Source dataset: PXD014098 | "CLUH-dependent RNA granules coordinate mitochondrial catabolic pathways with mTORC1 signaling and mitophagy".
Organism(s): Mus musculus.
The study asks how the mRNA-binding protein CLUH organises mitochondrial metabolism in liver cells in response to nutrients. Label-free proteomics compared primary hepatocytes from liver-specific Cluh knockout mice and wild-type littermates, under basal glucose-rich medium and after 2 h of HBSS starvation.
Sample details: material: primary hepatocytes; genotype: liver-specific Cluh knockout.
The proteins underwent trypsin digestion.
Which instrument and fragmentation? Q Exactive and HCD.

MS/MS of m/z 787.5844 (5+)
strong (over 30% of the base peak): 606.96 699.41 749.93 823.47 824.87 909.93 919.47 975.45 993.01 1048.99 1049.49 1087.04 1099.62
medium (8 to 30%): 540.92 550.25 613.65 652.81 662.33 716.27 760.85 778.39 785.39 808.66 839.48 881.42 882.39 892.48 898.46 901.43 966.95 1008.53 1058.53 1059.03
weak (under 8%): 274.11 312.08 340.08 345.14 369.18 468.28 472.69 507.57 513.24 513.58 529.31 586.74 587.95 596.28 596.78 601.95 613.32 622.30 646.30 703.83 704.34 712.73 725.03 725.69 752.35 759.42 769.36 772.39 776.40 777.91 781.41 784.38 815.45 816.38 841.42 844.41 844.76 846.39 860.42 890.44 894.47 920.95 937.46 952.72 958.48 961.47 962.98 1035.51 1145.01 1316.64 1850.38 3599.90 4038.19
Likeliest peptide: unknown
Measured neutral mass: 3932.886 Da